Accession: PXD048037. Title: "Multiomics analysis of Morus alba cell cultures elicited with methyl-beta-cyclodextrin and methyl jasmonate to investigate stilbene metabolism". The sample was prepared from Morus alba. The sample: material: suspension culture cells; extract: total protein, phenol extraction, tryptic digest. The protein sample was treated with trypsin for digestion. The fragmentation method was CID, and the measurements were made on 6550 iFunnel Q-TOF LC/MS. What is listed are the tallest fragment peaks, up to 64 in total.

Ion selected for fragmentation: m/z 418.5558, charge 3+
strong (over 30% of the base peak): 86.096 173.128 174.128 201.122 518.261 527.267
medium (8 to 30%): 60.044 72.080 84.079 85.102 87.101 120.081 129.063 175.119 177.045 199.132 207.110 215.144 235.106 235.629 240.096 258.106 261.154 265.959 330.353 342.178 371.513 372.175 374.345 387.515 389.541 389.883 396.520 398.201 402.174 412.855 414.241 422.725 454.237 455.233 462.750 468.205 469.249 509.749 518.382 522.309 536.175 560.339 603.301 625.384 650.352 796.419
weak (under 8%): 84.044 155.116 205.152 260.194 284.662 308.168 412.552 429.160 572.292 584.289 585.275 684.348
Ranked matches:
  SLEQLDVAHNK (99%)
Mods: none
Calculated mass: 1252.6412 Da
Bond coverage: 8 of 10
Protein match: Cell wall hydroxyproline-rich glycoprotein (L484_024423, W9S7U2)
Position in protein: 290-300
Precursor neutral mass: 1252.646 Da
Residues whose order the peaks leave open: A8-H9, N10-K11
Explained peaks: 261.15 y2 +NK | 469.25 y4 +AH | 284.66 y5++ +V | 342.18 y6++ +D | 796.42 y7 +L | 462.75 y8++ +Q | 527.27 y9++ +E | 389.54 y10+++ +L | 201.12 b2 +SL | 454.24 y8-NH3++ | 518.26 y9-H2O++ | 60.04 a1 | 173.13 a2 | 412.55 precursor-H2O+++ | 240.10 int(EQ-H2O) | 258.11 int(EQ) | 308.17 int(VAH) | 72.08 imm V | 84.04 imm E-H2O | 84.08 imm K-NH3 | 86.10 imm L/I